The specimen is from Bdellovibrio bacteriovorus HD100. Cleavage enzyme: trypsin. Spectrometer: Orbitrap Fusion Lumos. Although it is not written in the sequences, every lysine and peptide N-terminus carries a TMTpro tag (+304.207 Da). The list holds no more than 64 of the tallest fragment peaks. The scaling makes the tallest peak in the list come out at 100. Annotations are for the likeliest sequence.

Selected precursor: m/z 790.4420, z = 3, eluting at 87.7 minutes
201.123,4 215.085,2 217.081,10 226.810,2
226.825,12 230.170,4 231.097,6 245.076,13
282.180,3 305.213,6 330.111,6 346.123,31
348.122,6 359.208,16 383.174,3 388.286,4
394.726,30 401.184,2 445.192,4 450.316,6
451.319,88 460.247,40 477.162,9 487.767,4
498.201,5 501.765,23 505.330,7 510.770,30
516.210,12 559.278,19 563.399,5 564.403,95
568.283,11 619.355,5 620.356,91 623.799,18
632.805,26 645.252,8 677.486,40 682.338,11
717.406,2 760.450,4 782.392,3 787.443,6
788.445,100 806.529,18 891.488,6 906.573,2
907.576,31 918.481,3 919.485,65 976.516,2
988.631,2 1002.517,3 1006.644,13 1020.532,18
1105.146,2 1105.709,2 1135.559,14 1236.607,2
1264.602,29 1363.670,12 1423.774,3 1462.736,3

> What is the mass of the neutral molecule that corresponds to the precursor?
The expression (m/z − 1.00728) × 3 evaluates to 2368.304 Da.

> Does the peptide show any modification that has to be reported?
No.

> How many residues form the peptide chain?
16 residues in total.

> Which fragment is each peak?
- 201.123: VT internal
- 217.081: TD internal
- 231.097: TE internal
- 245.076: DE internal
- 305.213: whole tag
- 330.111: MTD-H2O internal
- 346.123: TDE internal
- 348.122: MTD internal
- 401.184: PAMT internal
- 445.192: TDEV internal
- 451.319: y1+
- 477.162: MTDE internal
- 505.330: b2+
- 516.210: PAMTD internal
- 564.403: y2+
- 620.356: b3+
- 645.252: PAMTDE internal
- 677.486: y3+
- 717.406: b4+
- 760.450: a5+
- 788.445: b5+
- 806.529: y4+
- 891.488: a6+
- 907.576: y5+
- 919.485: b6+
- 988.631: y6-H2O+
- 1002.517: b7-H2O+
- 1006.644: y6+
- 1020.532: b7+
- 1105.709: y7+
- 1135.559: b8+
- 1236.607: a9+
- 1264.602: b9+
- 1363.670: b10+
- 1462.736: b11+

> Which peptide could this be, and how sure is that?
SLDPAMTDEVVTEIIK
Reliability: almost certain, 99%
Other contenders: none found

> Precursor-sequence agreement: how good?
Theoretical m/z = 790.4425, thus error = -0.6 ppm.

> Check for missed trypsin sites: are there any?
Count: 0.